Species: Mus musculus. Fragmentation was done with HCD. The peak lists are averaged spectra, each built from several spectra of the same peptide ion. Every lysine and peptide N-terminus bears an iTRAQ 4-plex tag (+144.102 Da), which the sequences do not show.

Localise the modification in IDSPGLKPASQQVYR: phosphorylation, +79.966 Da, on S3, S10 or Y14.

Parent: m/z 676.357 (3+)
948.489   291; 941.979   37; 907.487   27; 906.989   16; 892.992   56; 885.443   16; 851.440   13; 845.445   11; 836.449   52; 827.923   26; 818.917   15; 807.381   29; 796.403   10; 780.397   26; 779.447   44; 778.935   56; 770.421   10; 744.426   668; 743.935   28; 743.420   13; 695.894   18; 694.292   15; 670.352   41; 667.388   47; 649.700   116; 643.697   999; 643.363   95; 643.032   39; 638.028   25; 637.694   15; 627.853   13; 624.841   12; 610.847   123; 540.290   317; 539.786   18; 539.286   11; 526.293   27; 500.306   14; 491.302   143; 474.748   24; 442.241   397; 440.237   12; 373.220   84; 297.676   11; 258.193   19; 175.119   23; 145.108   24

The signal assigned to b(7)²⁺ at 540.290, y(12)²⁺ at 744.426 and y(8) at 948.489 is compatible with S3 and not with S10. Checked against b(7)²⁺ at 540.290, y(12)²⁺ at 744.426 and y(8) at 948.489: S3 fits, no fit for Y14. S3 is the modified position, so the peptide reads IDS[Phospho]PGLKPASQQVYR.

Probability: 0.99
Ion assignments: 145.108 (cleaved tag), 175.119 (y(1)), 258.193 (b(1)), 373.220 (b(2)), 442.241 (b(3)-H3PO4), 474.748 (y(8)²⁺), 491.302 (b(7)-H3PO4²⁺), 540.290 (b(7)²⁺), 610.847 (y(9)²⁺), 643.697 (parent-H3PO4³⁺), 667.388 (y(10)²⁺), 670.352 (parent-H2O³⁺), 694.292 (b(5)), 695.894 (y(11)²⁺), 744.426 (y(12)²⁺), 778.935 (y(13)-H3PO4²⁺), 779.447 (y(13)-H3PO4²⁺ 13C), 780.397 (y(6)), 807.381 (b(6)), 818.917 (y(13)-H2O²⁺), 827.923 (y(13)²⁺), 845.445 (b(13)²⁺), 851.440 (y(7)), 885.443 (y(14)²⁺), 948.489 (y(8))